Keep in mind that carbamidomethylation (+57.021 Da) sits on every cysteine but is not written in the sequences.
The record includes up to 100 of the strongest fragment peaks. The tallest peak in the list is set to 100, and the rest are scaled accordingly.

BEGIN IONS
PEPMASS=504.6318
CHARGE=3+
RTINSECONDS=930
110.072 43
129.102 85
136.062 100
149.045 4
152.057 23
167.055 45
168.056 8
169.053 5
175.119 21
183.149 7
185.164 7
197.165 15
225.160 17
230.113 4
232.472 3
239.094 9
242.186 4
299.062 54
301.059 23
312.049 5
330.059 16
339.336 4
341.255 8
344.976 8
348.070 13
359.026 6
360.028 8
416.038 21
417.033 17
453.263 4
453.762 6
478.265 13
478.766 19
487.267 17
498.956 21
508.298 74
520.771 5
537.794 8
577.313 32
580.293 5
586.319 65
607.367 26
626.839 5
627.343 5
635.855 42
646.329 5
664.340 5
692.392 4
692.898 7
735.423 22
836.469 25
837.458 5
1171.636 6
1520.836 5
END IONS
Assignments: 175.119 y1 +R, 508.298 y4 +PVH, 607.367 y5 +V, 735.423 y6 +Q, 836.469 y7 +T, 487.267 y8^2 +H, 537.794 y9^2 +T, 1171.636 y10 +P, 586.319 y10^2, 635.855 y11^2 +V, 692.392 y12^2 +L, 242.186 b2 +KL, 341.255 b3 +V, 453.263 b8^2, 478.265 y8-H2O^2, 577.313 y10-H2O^2, 627.343 y11-NH3^2, 225.160 b2-NH3, 498.956 p-NH3^3, 230.113 int. TQ, 664.340 int. PTHTQV, 110.072 imm(H), 692.898 y12^2 M+1
Best match: KLVPTHTQVPVHR
P(correct): 99%
Not ruled out: nothing close
PTMs: none
Formula: C68H114N22O17
Monoisotopic mass: 1510.8732 Da
Precursor error: +0.2 ppm
Cleavages seen: 10 of 12
Species: Homo sapiens
Precursor neutral mass: 1510.874 Da

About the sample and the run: Material from Homo sapiens was analysed. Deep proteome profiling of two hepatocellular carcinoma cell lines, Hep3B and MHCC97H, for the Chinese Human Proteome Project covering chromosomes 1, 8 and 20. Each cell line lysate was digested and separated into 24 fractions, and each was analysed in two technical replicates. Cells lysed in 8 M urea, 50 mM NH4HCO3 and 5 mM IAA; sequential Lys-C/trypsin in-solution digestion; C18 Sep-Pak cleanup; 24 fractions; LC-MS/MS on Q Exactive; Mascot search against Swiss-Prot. Sample conditions: run type: fraction series; strain: Hep3B; material: cells; health: hepatocellular carcinoma; method: Q Exactive, data-dependent LC-MS/MS; fraction: fraction 9. Peptides were fragmented with HCD.